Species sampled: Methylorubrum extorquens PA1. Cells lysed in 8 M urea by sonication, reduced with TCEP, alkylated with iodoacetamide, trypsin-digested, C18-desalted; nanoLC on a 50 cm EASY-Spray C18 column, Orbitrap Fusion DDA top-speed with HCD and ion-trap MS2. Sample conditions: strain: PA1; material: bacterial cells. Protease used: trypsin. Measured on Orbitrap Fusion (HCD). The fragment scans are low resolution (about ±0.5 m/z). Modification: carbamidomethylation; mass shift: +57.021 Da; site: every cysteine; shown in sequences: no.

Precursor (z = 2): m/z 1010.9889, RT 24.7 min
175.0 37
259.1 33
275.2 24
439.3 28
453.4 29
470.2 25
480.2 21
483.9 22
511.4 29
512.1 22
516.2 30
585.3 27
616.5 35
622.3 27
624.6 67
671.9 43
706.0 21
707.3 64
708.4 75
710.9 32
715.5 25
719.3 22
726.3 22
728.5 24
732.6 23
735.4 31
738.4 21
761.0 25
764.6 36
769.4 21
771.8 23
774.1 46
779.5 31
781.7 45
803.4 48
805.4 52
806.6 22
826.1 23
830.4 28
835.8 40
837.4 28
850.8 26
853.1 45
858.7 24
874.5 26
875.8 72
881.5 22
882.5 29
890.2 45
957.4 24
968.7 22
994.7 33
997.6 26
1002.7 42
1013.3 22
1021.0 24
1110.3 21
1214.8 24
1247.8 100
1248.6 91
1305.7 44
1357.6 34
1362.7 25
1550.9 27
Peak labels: none
Candidate sequences: unidentified